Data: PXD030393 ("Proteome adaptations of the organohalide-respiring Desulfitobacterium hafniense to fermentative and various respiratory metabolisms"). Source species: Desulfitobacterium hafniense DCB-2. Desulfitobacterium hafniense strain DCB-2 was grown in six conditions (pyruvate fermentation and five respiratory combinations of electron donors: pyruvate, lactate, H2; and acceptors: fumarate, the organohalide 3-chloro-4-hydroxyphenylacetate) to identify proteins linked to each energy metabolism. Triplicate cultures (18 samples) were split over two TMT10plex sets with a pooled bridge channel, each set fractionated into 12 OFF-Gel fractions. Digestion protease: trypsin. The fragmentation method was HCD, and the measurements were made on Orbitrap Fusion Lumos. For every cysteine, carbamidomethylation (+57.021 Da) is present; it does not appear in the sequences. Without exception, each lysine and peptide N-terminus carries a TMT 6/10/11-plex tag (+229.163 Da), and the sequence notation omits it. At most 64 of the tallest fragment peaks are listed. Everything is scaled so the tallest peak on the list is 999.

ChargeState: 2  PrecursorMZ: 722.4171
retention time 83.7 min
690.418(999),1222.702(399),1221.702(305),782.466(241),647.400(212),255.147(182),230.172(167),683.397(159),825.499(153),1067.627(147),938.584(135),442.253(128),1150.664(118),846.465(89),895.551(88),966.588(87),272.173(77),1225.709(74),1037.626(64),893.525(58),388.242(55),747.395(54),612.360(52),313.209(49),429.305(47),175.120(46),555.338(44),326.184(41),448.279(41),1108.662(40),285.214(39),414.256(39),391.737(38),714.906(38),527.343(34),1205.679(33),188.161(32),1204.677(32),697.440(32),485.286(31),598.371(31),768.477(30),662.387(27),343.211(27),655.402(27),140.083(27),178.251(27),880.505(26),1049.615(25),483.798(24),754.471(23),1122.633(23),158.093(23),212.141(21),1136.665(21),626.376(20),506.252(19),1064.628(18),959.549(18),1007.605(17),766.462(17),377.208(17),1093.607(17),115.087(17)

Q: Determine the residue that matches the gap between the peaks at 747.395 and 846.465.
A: A gap of 99.070 fits valine (V), residue mass 99.068.

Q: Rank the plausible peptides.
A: M[+15.9949]EIGAVIAAAPR
Estimated probability: 0.99
Alternative assignments: n/a

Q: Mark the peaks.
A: 158.09 y1-17; 175.12 y1; 230.17 tag ion; 255.15 y2-17; 272.17 y2; 326.18 y3-17; 343.21 y3; 377.21 b1; 442.25 b2-64; 485.29 y5; 506.25 b2; 555.34 b3-64; 598.37 y6; 612.36 b4-64; 683.40 b5-64; 690.42 parent-64^2+; 697.44 y7; 747.40 b5; 768.48 y8; 782.47 b6-64; 825.50 y9; 846.47 b6; 895.55 b7-64; 938.58 y10; 959.55 b7; 966.59 b8-64; 1037.63 b9-64; 1049.62 y11-18; 1067.63 y11; 1108.66 b10-64

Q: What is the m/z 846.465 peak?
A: What appears at m/z 846.465 is b6, namely the first 6 residues (MEIGAV), charge 1+.

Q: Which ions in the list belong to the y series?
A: y1, y2, y3, y5, y6, y7, y8, y9, y10 and y11.

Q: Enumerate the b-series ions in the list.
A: b1, b2, b5, b6 and b7.